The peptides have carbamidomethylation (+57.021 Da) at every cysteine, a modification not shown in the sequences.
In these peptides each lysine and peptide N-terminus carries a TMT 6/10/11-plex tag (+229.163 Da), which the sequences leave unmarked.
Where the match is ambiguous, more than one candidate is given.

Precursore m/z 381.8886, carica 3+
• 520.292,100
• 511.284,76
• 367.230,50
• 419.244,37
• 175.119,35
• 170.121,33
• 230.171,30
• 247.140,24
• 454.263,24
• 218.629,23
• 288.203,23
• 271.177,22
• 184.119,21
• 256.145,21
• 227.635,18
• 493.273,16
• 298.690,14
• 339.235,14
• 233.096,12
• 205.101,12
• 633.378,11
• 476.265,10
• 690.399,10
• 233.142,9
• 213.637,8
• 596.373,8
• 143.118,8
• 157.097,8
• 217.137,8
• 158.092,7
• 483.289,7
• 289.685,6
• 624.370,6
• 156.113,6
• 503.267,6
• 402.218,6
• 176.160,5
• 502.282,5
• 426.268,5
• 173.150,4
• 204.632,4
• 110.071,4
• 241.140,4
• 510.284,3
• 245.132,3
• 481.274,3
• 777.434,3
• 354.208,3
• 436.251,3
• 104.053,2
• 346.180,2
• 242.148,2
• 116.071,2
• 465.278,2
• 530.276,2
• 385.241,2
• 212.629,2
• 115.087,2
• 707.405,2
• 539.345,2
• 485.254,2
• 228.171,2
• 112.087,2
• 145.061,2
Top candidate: HSGITMLR, secure
Molecular formula: C46[13C]4H87N14[15N]O13S
Calculated monoisotopic mass: 1142.6433 Da
Share of listed intensity explained: 83%
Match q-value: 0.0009
Protein: Fibrocystin-L (CHLRE_07g340450v5, A0A2K3DKH4)
Observed mass: 1142.644 Da
Residues whose order the peaks leave open: none
Matched peaks: 175.119 = y1, 288.203 = y2, 419.244 = y3, 520.292 = y4, 633.378 = y5, 690.399 = y6, 777.434 = y7, 367.230 = b1, 184.119 = b1²⁺, 454.263 = b2, 227.635 = b2²⁺, 511.284 = b3, 256.145 = b3²⁺, 624.370 = b4, 158.092 = y1-NH3, 271.177 = y2-NH3, 402.218 = y3-NH3, 502.282 = y4-H2O, 503.267 = y4-NH3, 436.251 = b2-H2O, 218.629 = b2-H2O²⁺, 493.273 = b3-H2O, 247.140 = b3-H2O²⁺, 707.405 = b5-H2O, 354.208 = b5-H2O²⁺, 476.265 = b7-H2O²⁺, 339.235 = a1, 426.268 = a2, 483.289 = a3, 596.373 = a4, 145.061 = internal SG, 205.101 = internal TM-CO, 217.137 = internal ML-CO, 233.096 = internal TM, 245.132 = internal ML, 346.180 = internal ITM, 104.053 = Imm-M, 110.071 = Imm-H, 112.087 = Imm-R-NH3, 230.171 = whole tag

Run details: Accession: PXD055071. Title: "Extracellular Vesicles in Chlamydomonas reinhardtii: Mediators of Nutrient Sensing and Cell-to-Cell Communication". Taxon: Chlamydomonas reinhardtii. Sample conditions: material: extracellular vesicles from culture medium. The proteins had been digested by trypsin. The instrument was Orbitrap Fusion, and the fragmentation method was HCD.